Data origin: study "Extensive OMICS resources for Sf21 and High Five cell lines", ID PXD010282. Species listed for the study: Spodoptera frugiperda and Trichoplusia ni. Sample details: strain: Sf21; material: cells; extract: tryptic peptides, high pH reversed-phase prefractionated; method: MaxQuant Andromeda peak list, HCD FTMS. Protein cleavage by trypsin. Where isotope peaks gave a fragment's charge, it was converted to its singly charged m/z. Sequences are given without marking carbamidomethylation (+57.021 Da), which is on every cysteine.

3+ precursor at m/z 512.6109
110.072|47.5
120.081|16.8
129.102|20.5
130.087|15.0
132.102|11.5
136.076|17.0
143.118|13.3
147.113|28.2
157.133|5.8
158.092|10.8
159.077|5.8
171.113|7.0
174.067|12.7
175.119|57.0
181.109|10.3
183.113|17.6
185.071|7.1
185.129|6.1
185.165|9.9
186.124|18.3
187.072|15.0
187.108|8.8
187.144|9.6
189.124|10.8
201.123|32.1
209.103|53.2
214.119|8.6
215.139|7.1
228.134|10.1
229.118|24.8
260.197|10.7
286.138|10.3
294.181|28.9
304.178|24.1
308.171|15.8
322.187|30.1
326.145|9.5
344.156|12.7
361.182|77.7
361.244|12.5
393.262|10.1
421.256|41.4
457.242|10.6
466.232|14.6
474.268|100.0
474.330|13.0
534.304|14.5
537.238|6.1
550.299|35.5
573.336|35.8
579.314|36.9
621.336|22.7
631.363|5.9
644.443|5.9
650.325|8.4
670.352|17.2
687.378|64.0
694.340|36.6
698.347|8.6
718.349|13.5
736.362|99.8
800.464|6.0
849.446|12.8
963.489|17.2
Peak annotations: 175.119 [y1], 361.182 [y3], 474.268 [y4], 573.336 [y5], 687.378 [y6], 800.464 [y7], 209.103 [b2], 322.187 [b3], 421.256 [b4], 550.299 [b5], 621.336 [b6], 736.362 [b7], 849.446 [b8], 963.489 [b9], 158.092 [y1-NH3], 344.156 [y3-NH3], 457.242 [y4-NH3], 670.352 [y6-NH3], 304.178 [b3-H2O], 718.349 [b7-H2O], 579.314 [b11-H2O^2], 181.109 [a2], 393.262 [a4], 143.118 [int LG-CO], 157.133 [int AL-CO], 159.077 [int AD-CO], 171.113 [int LG], 185.129 [int AL], 186.124 [int NV-CO], 187.072 [int AD], 201.123 [int VE-CO], 214.119 [int NV], 228.134 [int IN], 229.118 [int VE], 110.072 [immonium H]
Match: HALVEADINVLGER 99%
Modified residues: none
Elemental formula: C66H110N20O22
Theoretical neutral mass: 1534.8104 Da
Precursor error: +0.3 ppm
Share of listed intensity explained: 72%
Bond coverage: 11 of 13
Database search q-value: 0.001
Observed mass: 1534.811 Da
Residues the ladder does not order: H1-A2, G12-E13